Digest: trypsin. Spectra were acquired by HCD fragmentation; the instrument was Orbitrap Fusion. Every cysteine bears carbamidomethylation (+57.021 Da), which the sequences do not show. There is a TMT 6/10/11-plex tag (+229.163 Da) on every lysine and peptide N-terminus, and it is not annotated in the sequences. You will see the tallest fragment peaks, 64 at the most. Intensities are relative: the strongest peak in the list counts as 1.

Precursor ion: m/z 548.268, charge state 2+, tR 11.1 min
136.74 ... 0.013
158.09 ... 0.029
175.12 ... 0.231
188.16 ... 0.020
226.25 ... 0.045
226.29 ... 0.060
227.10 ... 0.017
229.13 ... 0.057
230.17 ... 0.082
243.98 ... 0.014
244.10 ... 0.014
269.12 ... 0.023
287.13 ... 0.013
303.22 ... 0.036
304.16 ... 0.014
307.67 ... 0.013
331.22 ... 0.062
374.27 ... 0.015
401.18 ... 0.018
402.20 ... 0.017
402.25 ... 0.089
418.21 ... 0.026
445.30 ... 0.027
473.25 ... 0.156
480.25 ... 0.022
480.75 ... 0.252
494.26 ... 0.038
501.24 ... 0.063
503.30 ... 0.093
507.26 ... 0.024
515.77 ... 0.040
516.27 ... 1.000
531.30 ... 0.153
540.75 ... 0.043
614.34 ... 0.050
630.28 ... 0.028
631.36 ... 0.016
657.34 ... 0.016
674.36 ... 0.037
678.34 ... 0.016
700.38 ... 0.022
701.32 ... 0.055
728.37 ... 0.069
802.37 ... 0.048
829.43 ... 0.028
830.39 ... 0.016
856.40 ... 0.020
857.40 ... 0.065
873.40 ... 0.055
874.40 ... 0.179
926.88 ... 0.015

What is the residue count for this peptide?
Peptide length = 7 residues.

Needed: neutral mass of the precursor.
Mass (neutral) 1094.521 Da, computed as (m/z − 1.00728) × 2.

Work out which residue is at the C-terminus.
R = arginine.

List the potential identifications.
1. TAEM(+15.99)NER (0.99)

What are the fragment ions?
158.09 y1-NH3+, 175.12 y1+, 230.17 intact tag, 287.13 y2-NH3+, 303.22 a1+, 304.16 y2+, 331.22 b1+, 401.18 y3-NH3+, 402.25 b2+, 418.21 y3+, 501.24 y4-CH4SO+, 503.30 a3+, 516.27 precursor-CH4SO++, 531.30 b3+, 614.34 b4-CH4SO+, 630.28 y5-CH4SO+, 678.34 b4+, 701.32 y6-CH4SO+, 728.37 b5-CH4SO+

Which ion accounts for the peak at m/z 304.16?
m/z 304.16 is due to y2+, that is, the last 2 residues (ER), charge 1+.

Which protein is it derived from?
SWI/SNF-related matrix-associated actin-dependent regulator of chromatin subfamily A member 1 (SMARCA1, P28370), residues 688 to 694.

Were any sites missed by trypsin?
It has none.

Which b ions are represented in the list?
b1, b2, b3 and b4.